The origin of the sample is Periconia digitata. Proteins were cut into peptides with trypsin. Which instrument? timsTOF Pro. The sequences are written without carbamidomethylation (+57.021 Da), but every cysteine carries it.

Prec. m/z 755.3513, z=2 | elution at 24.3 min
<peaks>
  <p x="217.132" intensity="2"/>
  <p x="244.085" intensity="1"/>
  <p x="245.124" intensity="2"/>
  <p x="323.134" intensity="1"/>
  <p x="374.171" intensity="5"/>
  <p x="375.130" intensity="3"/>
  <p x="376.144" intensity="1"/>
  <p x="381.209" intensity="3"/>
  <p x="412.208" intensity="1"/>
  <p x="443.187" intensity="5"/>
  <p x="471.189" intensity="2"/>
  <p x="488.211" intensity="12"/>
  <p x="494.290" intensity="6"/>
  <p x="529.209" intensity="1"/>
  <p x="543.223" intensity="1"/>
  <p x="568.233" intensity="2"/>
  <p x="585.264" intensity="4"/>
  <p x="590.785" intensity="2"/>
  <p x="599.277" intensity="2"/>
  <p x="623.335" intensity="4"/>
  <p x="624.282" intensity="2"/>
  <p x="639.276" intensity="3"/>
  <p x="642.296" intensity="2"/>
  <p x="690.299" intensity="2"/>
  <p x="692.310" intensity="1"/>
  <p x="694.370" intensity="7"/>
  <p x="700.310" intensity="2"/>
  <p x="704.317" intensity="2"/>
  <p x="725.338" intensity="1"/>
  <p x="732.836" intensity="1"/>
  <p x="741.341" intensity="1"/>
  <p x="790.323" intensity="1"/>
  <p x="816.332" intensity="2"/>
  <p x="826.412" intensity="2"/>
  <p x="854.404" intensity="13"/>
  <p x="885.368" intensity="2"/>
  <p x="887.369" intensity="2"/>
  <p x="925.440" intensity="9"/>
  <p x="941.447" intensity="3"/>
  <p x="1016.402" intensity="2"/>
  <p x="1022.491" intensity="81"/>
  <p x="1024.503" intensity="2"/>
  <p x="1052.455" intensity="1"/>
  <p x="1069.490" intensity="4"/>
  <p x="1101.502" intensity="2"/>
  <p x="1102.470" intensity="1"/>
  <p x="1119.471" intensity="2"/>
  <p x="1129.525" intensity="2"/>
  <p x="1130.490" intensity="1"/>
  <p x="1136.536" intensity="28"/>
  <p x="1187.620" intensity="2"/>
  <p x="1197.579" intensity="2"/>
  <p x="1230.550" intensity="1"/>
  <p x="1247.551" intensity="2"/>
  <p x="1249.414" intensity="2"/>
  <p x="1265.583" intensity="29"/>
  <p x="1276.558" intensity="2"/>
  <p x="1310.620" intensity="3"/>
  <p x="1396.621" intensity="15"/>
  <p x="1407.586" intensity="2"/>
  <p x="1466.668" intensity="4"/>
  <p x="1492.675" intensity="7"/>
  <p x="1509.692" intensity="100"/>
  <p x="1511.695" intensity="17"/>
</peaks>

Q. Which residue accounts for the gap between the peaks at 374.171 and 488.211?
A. Delta = 114.040; match: asparagine (N) (residue mass 114.043).

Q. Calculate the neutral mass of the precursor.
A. With 1.00728 as the proton mass, (m/z − 1.00728) × 2 = 1508.688 Da.

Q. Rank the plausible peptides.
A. IMENPACAEIAYK (confidence 99%)

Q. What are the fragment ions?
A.
1509.692  prec
1022.491  y9
1265.583  y11
1136.536  y10
1396.621  y12
854.404  y7
488.211  b4
925.440  y8
694.370  y6
494.290  y4
374.171  b3
585.264  b5
623.335  y5
639.276  b6-NH3
375.130  internal MEN
381.209  y3
816.332  b7
568.233  b5-NH3
690.299  y12-NH3++
1016.402  b9
1247.551  y11-H2O
217.132  a2
624.282  y11-H2O++
887.369  b8
471.189  b4-NH3

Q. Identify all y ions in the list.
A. y3, y4, y5, y6, y7, y8, y9, y10, y11 and y12.

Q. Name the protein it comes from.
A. Clathrin heavy chain (PDIGIT_LOCUS14676, A0A9W4XRF2), residues 346 to 358.

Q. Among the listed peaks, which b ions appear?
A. b3, b4, b5, b7, b8 and b9.